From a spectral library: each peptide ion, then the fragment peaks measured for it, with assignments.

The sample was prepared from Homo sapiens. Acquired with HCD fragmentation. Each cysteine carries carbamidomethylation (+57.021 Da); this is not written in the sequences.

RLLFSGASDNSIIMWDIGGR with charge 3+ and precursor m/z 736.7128
120.081 23 immonium F
158.093 4 y1-NH3
159.092 12 immonium W
169.134 6
175.119 12 y1
199.181 35 LL-CO internal
207.113 6 FS-CO internal
217.137 7 IM-CO internal
227.176 24 LL internal
232.141 4 y2
235.108 5 FS internal
245.132 5 IM internal
272.135 4 y3-NH3
274.118 4 WD-CO internal
289.162 12 y3
290.132 4
302.114 5 WD internal
317.109 4 SDN internal
343.668 3 y6-NH3++
383.277 6 b3
386.131 4
402.246 51 y4
433.155 7 MWD internal
513.317 7 b4-NH3
517.273 26 y5
530.344 8 b4
552.286 4
556.778 4
558.350 16
565.784 27 b11-H2O++
574.789 24 b11++
608.327 4
608.827 8
622.326 3 b12-H2O++
674.403 8 b6
703.353 61 y6
709.372 17
717.438 4 a7
745.434 17 b7
766.887 4
810.405 13
832.466 7 b8
834.393 67 y7
845.924 9
874.431 23
909.439 5
917.950 37
947.481 100
973.473 3
974.467 3
982.477 5
991.483 39
1048.519 5
1060.561 9 y9
1061.545 11 b10
1086.548 5
1120.577 7 a11
1130.562 31 b11-H2O
1147.599 5 y10
1148.572 26 b11
1233.662 9 a12
1244.637 5 b12-NH3
1261.657 20 b12
1374.743 7 b13
Confidence: very high

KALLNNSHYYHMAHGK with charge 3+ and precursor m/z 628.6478
110.071 45 immonium H
115.086 10
129.102 100 y1-H2O
136.075 20 immonium Y
143.081 12
147.112 8 y1
183.112 14 b2-NH3
197.164 8
200.138 11 b2
204.133 36 y2
216.133 10
233.127 13
261.122 11
296.195 10 b3-NH3
340.667 10 y6++
341.192 31 y3
394.159 35
412.227 22 y4
417.234 9
425.746 14
439.744 16 b8++
485.272 18
504.230 8
507.277 10
521.273 11 b9++
543.267 22 y5
585.948 8 y15+++
616.968 10
622.642 10 prec-H2O+++
622.974 41 prec-NH3+++
623.306 54 prec-NH3+++ 13C
657.839 9
662.323 8 b11-H2O++
671.836 8
672.802 9 y11++
673.304 9 y11++ 13C
680.328 33 y6
721.313 11 y12-NH3++
729.813 27 y12++
730.321 31 y12++ 13C
737.351 12
741.422 9 b7
763.876 9
777.357 10 y13-H2O++
777.853 12 y13-NH3++
786.360 34 y13++
807.405 12
814.388 10
834.387 12 y14-NH3++
841.402 10
842.901 47 y14++
843.398 94 y7
847.356 14
865.369 26
869.416 11 b15++
869.910 22 y15-NH3++
872.422 9
878.419 63 y15++
878.920 85 y15++ 13C
1006.456 31 y8
1143.512 13 y9
1212.568 16
1344.615 9
1345.603 12
Confidence: very high